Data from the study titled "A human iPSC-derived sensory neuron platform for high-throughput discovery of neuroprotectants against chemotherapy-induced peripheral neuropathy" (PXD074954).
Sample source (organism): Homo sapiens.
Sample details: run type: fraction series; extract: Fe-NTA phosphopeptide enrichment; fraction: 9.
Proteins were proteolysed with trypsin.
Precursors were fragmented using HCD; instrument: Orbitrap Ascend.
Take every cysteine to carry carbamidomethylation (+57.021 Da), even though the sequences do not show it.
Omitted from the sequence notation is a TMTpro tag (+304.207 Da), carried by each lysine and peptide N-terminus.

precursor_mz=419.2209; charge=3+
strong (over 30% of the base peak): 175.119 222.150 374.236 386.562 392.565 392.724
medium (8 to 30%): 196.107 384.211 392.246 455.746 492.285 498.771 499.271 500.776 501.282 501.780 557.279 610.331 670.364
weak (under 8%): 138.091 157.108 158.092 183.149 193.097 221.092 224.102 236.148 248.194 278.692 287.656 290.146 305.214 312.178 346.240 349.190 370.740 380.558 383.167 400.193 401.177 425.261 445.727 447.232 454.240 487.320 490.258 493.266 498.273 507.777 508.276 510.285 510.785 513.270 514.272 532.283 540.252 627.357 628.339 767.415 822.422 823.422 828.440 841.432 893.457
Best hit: S[Phospho]PIRQDR [0.99]
Modified residues: phosphorylation on S1; Molecular formula: C43[13C]7H88N15[15N]2O18P; Theoretical neutral mass: 1254.6406 Da; Error: +0.2 ppm; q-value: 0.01; Protein: Serine/arginine repetitive matrix protein 2 (SRRM2, Q9UQ35); Residues: 1112-1118; Species: Homo sapiens; Neutral mass: 1254.641 Da
Marked peaks:
- 386.56: prec-H3PO4^3+
- 175.12: y1
- 392.72: y6^2+
- 557.28: y4-NH3
- 670.36: y5-NH3
- 492.29: b6-H3PO4^2+
- 384.21: y6-NH3^2+
- 610.33: int(PIRQD)
- 158.09: y1-NH3
- 287.66: y4^2+
- 767.42: y6-NH3
- 305.21: cleaved tag
- 290.15: y2
- 400.19: y3-H2O
- 401.18: y3-NH3
- 157.11: y1-H2O
- 370.74: b4-H3PO4^2+